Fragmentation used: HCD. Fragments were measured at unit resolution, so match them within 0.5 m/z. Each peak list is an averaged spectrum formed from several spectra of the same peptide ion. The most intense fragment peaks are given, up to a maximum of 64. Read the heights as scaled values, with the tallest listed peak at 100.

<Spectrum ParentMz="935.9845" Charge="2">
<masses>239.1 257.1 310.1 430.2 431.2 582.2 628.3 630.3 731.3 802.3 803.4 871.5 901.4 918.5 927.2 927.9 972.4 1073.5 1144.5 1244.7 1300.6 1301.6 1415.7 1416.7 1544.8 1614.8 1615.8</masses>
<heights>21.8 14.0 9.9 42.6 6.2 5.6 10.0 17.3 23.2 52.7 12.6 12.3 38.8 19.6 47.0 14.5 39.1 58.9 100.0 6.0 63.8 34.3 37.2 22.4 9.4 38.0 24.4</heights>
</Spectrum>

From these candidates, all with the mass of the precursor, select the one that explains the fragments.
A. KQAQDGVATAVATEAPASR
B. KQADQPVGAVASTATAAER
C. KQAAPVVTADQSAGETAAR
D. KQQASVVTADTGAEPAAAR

KQAQDGVATAVATEAPASR, choice A. Looking at matched b and y ions, we get 14 for A, 4 for B, 3 for C and 4 for D.

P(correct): 99%
Identified fragments:
b_2-H2O	239.1
b_2	257.1
b_3-H2O	310.1
y_4	430.2
y_4 isotope	431.2
b_6	628.3
y_6	630.3
y_7	731.3
y_8	802.3
y_8 isotope	803.4
a_9	871.5
y_9	901.4
precursor-H2O^2	927.2
y_10	972.4
y_11	1073.5
y_12	1144.5
y_14	1300.6
y_14 isotope	1301.6
y_15	1415.7
y_15 isotope	1416.7
y_17	1614.8
y_17 isotope	1615.8